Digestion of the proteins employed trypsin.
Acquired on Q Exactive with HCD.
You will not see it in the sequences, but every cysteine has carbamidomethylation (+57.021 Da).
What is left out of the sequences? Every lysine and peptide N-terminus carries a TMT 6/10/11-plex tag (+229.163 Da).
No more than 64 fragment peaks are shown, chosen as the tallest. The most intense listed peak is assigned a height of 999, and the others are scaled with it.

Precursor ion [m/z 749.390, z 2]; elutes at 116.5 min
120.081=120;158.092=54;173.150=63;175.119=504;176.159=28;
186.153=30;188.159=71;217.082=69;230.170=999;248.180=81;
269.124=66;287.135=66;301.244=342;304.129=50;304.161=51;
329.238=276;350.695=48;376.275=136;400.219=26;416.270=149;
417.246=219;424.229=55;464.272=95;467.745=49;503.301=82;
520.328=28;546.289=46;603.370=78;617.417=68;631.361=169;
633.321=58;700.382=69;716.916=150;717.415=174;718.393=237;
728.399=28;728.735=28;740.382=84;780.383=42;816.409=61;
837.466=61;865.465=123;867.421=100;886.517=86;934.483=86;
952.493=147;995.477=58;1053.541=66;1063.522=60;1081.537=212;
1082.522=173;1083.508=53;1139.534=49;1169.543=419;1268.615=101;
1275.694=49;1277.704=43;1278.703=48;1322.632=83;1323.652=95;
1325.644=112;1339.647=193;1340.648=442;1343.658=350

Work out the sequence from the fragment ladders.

The precursor at m/z 749.390, charge 2+, has a neutral mass of 1496.765 Da.

Reading the y ions from the C-terminus, with water plus a proton (19.018) as the start:
y1 175.119: +156.101 = R
y2 304.161: +129.042 = E
y3 417.246: +113.085 = L/I
y4 546.289: +129.043 = E
y5 633.321: +87.032 = S
y6 780.383: +147.062 = F
y7 867.421: +87.038 = S
y8 995.477: +128.056 = Q
y10 1169.543: +174.066 = maybe S + S
What remains between the final y ion and the whole peptide (MH+)? 328.23 = V with the terminal +229.16

Start at 1.007 (a proton) and follow the b series from the N-terminus:
b1 329.238: +328.231 = V with the terminal +229.16
b2 416.270: +87.032 = S
b3 503.301: +87.031 = S
b4 631.361: +128.060 = Q
b5 718.393: +87.032 = S
b6 865.465: +147.072 = F
b7 952.493: +87.028 = S
b8 1081.537: +129.044 = E
b10 1323.652: +242.115 = perhaps E + L/I, or N + Q (order unknown)
(MH+ - H2O) less the final b ion: 156.11 = R

The matched sequence, VSSQSFSEIER, has a theoretical mass of 1496.767 Da. These steps cannot tell L from I.

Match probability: 0.99
Ions assigned: 175.119 (y(1)), 304.161 (y(2)), 417.246 (y(3)), 546.289 (y(4)), 633.321 (y(5)), 780.383 (y(6)), 867.421 (y(7)), 995.477 (y(8)), 1169.543 (y(10)), 329.238 (b(1)), 416.270 (b(2)), 503.301 (b(3)), 631.361 (b(4)), 718.393 (b(5)), 865.465 (b(6)), 952.493 (b(7)), 1081.537 (b(8)), 1323.652 (b(10)), 158.092 (y(1)-NH3), 287.135 (y(2)-NH3), 400.219 (y(3)-NH3), 700.382 (b(5)-H2O), 934.483 (b(7)-H2O), 1063.522 (b(8)-H2O), 301.244 (a(1)), 603.370 (a(4)), 837.466 (a(6)), 1053.541 (a(8)), 740.382 (precursor-H2O++), 217.082 (internal-SE), 120.081 (immonium F), 230.170 (whole tag)